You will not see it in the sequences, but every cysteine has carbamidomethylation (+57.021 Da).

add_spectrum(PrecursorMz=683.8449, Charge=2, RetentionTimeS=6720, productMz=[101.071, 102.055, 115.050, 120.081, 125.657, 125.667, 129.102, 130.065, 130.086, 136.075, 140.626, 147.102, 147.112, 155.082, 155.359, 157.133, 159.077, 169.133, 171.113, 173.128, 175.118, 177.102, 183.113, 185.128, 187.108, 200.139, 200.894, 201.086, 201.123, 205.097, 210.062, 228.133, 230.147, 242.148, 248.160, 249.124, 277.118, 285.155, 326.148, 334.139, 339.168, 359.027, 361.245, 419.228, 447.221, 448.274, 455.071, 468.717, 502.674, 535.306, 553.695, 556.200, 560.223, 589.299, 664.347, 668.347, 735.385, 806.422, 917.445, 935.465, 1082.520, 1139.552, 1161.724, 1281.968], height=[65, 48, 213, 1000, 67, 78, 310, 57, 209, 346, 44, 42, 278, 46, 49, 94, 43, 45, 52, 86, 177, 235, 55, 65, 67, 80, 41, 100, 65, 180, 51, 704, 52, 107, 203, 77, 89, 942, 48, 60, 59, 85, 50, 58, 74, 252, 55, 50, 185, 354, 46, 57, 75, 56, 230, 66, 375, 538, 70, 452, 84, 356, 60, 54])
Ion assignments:
mz,ion
147.112,y1
248.160,y2
361.245,y3
448.274,y4
535.306,y5
664.347,y6
735.385,y7
806.422,y8
935.465,y9
1139.552,y11
115.050,b1
228.133,b2
285.155,b3
129.102,y1-H2O
130.086,y1-NH3
230.147,y2-H2O
917.445,y9-H2O
200.139,a2
171.113,LG internal
173.128,SL-CO internal
177.102,GF-CO internal
183.113,SL-H2O internal
201.086,EA internal
201.123,SL internal
205.097,GF internal
249.124,FE-CO internal
277.118,FE internal
334.139,GFE internal
447.221,LGFE internal
102.055,imm(E)
120.081,imm(F)
Putative IDs:
* (+43.01)-ALGFEAAESSLTK: 85%
Modified residues: carbamylation on the N-terminus
Molecular formula: C59H95N15O22
Monoisotopic mass: 1365.6776 Da
Mass error: -1.7 ppm
Matched intensity: 76%
Backbone bonds with an ion: 12 of 12
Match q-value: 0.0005
From protein: BPI fold-containing family B member 1 (BPIFB1, Q8TDL5)
Species: Homo sapiens
Order not shown by the fragments: none

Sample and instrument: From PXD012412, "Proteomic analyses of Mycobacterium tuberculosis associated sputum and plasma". The study covers Mycobacterium tuberculosis and Homo sapiens. Sample conditions: extract: FASP tryptic digest. Enzymatic digestion was performed using trypsin. Spectra from Q Exactive, fragmentation method HCD.